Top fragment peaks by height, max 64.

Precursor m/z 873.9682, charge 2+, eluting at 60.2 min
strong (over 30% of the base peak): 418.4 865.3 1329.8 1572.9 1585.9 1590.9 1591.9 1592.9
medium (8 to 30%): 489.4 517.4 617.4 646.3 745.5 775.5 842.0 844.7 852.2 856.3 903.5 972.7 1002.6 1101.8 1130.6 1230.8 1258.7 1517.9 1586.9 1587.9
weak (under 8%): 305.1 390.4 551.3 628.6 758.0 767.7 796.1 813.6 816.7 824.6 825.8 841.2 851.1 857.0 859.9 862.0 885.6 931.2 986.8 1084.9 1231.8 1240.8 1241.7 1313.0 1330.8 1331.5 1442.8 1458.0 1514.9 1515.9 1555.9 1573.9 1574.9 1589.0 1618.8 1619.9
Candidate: [TMTpro]-IAQQVQEEVQDR (near certain, 99%)
Formula: C67[13C]7H124N20[15N]2O26
Share of listed intensity explained: 56%
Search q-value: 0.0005
Organism: Streptomyces venezuelae
Observed mass: 1745.922 Da
Explained peaks:
  1329.8 y11 or b9
  418.4 b1 or y3
  865.3 parent-H2O 2+
  1572.9 b11
  844.7 b5
  1258.7 y10
  1230.8 b8
  1130.6 y9
  745.5 b4
  489.4 b2
  972.7 b6
  1101.8 b7
  1002.6 y8
  646.3 y5
  903.5 y7
  517.4 y4
  617.4 b3
  775.5 y6
  390.4 a1
  1241.7 y10-NH3
  1555.9 b11-NH3
  1231.8 b8 isotope
  1458.0 b10
  1573.9 b11 isotope
  1240.8 y10-H2O
  885.6 y7-H2O
  816.7 a5

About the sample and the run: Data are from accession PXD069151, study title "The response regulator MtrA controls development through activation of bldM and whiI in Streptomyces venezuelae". The sample comes from Streptomyces venezuelae. Experimental condition: strain: NRRL B-65442; material: mycelium from agar colonies; time: 5 days; mixed channels: wild type and mtrA deletion, each on MYM agar and R2YE agar; genome: NZ_CP018074.1. The proteins underwent trypsin digestion. Instrument and fragmentation method: Orbitrap Eclipse, CID. Fragments were measured at unit resolution, so match them within 0.5 m/z.